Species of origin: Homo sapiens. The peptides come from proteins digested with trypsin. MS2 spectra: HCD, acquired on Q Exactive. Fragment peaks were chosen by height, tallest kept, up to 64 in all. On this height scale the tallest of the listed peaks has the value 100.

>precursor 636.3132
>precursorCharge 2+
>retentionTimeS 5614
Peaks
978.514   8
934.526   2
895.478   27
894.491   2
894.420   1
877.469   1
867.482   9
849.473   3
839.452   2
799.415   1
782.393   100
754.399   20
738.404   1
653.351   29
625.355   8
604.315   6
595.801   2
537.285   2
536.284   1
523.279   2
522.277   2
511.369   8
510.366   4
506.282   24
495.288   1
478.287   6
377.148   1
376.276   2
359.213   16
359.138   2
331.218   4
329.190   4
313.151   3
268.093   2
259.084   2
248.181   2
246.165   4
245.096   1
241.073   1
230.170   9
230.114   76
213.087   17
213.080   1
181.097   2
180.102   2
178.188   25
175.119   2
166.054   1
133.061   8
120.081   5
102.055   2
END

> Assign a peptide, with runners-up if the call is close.
[TMT6plex]-EFFEIM[Oxidation]PN
Conf.: high

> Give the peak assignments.
y1 = 133.06 | y2 = 230.11 | y3 = 377.15 | b1 = 359.21 | b2 = 506.28 | b3 = 653.35 | b4 = 782.39 | b5 = 895.48 | y2-NH3 = 213.09 | y3-CH4SO = 313.15 | y3-H2O = 359.14 | b5-H2O = 877.47 | b6-CH4SO = 978.51 | a1 = 331.22 | a2 = 478.29 | a3 = 625.36 | a4 = 754.40 | a5 = 867.48 | precursor-CH4SO^2 = 604.32 | int(M[Oxidation]P) = 245.10 | immonium E = 102.06 | immonium F = 120.08 | tag ion = 230.17

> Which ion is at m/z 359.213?
You are looking at b1 at m/z 359.213, which corresponds to the first residue (E), charge 1+.

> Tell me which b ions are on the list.
b1, b2, b3, b4 and b5.

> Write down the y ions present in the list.
y1, y2 and y3.

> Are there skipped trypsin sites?
No missed cleavages.